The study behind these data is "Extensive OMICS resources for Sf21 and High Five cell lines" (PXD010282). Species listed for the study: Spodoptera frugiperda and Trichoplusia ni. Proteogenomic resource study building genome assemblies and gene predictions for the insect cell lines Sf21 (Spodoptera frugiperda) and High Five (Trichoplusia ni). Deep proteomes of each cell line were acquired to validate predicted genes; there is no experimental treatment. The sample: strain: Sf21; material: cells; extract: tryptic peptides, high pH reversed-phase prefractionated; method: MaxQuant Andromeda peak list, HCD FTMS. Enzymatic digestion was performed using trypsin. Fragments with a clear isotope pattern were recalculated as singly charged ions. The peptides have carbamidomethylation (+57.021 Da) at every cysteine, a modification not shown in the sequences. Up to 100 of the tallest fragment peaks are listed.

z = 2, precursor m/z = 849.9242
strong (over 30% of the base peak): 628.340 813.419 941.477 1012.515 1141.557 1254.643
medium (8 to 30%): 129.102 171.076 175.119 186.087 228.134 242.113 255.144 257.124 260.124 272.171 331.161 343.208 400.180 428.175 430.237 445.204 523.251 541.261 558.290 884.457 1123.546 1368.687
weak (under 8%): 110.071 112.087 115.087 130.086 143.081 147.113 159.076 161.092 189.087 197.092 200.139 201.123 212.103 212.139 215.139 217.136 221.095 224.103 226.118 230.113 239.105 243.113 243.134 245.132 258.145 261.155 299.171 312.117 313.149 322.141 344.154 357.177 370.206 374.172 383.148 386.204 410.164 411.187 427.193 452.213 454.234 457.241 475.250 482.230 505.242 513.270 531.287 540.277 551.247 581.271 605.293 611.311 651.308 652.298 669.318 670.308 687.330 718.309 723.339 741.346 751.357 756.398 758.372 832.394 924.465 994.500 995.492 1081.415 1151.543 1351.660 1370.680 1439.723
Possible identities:
* TSAANLEAGAGQPTSAPR, probability 0.99
Molecular formula: C69H115N23O27; Theoretical neutral mass: 1697.8333 Da; Share of listed intensity explained: 84%; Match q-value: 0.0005; Precursor neutral mass: 1697.834 Da; Stretches of unproven order: T1-S2
Fragment ions: 112.09 (imm(R-NH3)) | 115.09 (int. AA-CO) | 143.08 (int. AA) | 159.08 (int. SA) | 161.09 (a2) | 171.08 (b2-H2O) | 175.12 (y1) | 186.09 (int. AN) | 189.09 (b2) | 200.14 (int. NL-CO) | 212.10 (int. SAA-H2O) | 215.14 (int. LE-CO) | 226.12 (int. QP) | 228.13 (int. NL) | 230.11 (int. SAA) | 242.11 (b3-H2O) | 243.13 (int. LE) | 255.14 (y2-NH3) | 257.12 (int. AAN) | 260.12 (b3) | 272.17 (y2) | 299.17 (int. ANL) | 313.15 (b4-H2O) | 331.16 (b4) | 343.21 (y3) | 344.15 (int. SAAN) | 357.18 (int. NLE) | 370.21 (int. AANL) | 427.19 (b5-H2O) | 428.18 (b5-NH3) | 430.24 (y4) | 445.20 (b5) | 531.29 (y5) | 540.28 (b6-H2O) | 541.26 (b6-NH3) | 558.29 (b6) | 611.31 (y6-NH3) | 628.34 (y6) | 669.32 (b7-H2O) | 670.31 (b7-NH3) | 687.33 (b7) | 741.35 (b8-NH3) | 756.40 (y7) | 758.37 (b8) | 813.42 (y8) | 884.46 (y9) | 941.48 (y10) | 994.50 (y11-H2O) | 995.49 (y11-NH3) | 1012.52 (y11) | 1123.55 (y12-H2O) | 1141.56 (y12) | 1254.64 (y13) | 1351.66 (y14-NH3) | 1368.69 (y14) | 1439.72 (y15)